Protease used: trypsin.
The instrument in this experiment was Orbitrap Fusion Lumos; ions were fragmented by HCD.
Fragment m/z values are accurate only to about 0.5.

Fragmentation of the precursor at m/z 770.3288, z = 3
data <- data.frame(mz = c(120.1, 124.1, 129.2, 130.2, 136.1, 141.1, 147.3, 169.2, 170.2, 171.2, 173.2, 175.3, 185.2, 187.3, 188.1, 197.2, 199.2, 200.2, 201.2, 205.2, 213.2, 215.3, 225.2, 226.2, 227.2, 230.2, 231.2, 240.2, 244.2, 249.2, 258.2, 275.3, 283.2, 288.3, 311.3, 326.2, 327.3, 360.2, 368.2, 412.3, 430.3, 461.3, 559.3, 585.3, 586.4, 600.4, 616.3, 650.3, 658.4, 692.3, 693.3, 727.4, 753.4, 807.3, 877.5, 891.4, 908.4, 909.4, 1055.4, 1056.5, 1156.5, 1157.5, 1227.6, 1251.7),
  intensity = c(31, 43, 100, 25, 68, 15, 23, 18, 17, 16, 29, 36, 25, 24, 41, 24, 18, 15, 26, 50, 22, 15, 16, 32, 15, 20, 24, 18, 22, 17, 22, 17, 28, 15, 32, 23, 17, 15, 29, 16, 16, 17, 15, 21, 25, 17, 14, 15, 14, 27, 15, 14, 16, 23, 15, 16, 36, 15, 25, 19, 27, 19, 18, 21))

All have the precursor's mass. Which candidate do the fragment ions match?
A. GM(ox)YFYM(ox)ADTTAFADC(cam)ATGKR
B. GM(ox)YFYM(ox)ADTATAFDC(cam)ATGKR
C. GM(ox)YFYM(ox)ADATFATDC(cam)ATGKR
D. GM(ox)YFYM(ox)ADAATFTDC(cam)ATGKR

Answer: D

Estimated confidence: near certain, 99%
Assignments: immonium Y at 136.1, b2 at 205.2, y8 at 908.4, y1 at 175.3, immonium F at 120.1, b3 at 368.2, y6 at 692.3, y10 at 1156.5, y9 at 1055.4, y4++ at 231.2, y7 at 807.3, y9 M+1 at 1056.5, y10 M+1 at 1157.5, y11 at 1227.6, y4 at 461.3, y8-NH3 at 891.4, y3 at 360.2, y6 M+1 at 693.3, y8 M+1 at 909.4, a5 or y12++ at 650.3